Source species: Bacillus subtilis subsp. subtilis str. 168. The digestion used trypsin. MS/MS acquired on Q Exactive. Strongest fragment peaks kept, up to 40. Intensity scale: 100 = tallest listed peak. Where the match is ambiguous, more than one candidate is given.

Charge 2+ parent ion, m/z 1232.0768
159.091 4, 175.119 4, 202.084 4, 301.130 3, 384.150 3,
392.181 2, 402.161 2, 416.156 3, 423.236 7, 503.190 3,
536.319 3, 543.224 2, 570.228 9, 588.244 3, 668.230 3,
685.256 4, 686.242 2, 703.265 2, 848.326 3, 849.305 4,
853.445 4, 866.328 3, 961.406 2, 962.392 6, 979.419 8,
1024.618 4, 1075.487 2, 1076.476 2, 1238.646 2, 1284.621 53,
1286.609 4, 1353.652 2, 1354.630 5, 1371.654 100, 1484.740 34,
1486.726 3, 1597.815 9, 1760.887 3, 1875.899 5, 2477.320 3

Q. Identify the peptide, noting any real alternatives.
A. EASNWDYLISPNGYSTEIFTR, probability 0.99

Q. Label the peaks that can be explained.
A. imm. W at 159.091, y1 at 175.119, int SN at 202.084, int NW at 301.130, b4-H2O at 384.150, int DYL at 392.181, b4 at 402.161, int NWD at 416.156, y3 at 423.236, int SNWD at 503.190, y4 at 536.319, b5-H2O at 570.228, b5 at 588.244, b6-H2O at 685.256, b6-NH3 at 686.242, b6 at 703.265, b7-H2O at 848.326, b7-NH3 at 849.305, y7 at 853.445, b7 at 866.328, b8-H2O at 961.406, b8-NH3 at 962.392, b8 at 979.419, b9-NH3 at 1075.487, y11 at 1284.621, y12-H2O at 1353.652, y12-NH3 at 1354.630, y12 at 1371.654, y13 at 1484.740, y14 at 1597.815, y15 at 1760.887, y16 at 1875.899

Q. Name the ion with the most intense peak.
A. The annotation at m/z 1371.654 is y12, which stands for the last 12 residues (SPNGYSTEIFTR), charge 1+.

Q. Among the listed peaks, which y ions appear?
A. y1, y3, y4, y7, y11, y12, y13, y14, y15 and y16.

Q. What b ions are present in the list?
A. b4, b5, b6, b7 and b8.

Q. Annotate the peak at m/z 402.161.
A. m/z 402.161 is identified as b4, representing the first 4 residues (EASN), charge 1+.